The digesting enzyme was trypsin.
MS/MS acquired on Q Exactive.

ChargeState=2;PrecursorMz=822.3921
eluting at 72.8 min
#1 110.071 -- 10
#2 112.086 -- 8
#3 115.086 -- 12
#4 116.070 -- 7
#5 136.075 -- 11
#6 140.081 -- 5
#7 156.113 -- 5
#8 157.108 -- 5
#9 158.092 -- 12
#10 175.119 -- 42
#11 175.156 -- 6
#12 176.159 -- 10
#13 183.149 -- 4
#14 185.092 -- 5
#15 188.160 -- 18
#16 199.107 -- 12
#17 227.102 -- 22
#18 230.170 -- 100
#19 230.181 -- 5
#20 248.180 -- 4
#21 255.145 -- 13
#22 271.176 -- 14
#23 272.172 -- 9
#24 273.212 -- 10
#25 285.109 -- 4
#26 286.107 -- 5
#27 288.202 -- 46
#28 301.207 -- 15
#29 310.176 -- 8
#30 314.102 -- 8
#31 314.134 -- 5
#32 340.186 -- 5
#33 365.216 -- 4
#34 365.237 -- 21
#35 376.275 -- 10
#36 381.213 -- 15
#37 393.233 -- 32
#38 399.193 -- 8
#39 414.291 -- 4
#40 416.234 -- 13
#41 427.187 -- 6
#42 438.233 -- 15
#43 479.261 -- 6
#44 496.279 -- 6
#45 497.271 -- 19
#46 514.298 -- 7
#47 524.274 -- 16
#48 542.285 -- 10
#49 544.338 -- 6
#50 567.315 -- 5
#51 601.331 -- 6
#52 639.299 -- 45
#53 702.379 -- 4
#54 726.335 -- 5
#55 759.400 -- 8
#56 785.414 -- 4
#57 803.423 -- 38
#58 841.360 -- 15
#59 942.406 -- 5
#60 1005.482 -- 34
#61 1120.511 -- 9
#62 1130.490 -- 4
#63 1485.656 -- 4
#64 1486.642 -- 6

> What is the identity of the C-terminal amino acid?
It is arginine (R).

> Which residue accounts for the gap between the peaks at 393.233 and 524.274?
The peaks are 131.041 apart, matching methionine (M) with residue mass 131.040.

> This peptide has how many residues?
Peptide length = 12 residues.

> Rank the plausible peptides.
[+229.1629]-YMN[+0.9840]SDTTSPELR [99%]

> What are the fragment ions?
230.170 (intact tag), 288.202 (y2), 639.299 (b3), 175.119 (y1), 803.423 (y7), 1005.482 (y9), 393.233 (b1), 227.102 (internal PE), 365.237 (a1), 497.271 (y4-NH3), 524.274 (b2), 841.360 (b5), 271.176 (y2-NH3), 199.107 (internal PE-CO), 158.092 (y1-NH3), 136.075 (immonium Y), 1120.511 (y10), 112.086 (immonium R-NH3), 514.298 (y4), 601.331 (y5), 496.279 (a2), 726.335 (b4), 942.406 (b6), 157.108 (y1-H2O), 314.134 (internal SPE), 185.092 (internal SP), 340.186 (internal PEL), 702.379 (y6), 1130.490 (b8), 785.414 (y7-H2O)

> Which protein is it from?
Paired amphipathic helix protein Sin3a (SIN3A, Q96ST3), residues 1105 to 1116.

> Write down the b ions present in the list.
b1, b2, b3, b4, b5, b6 and b8.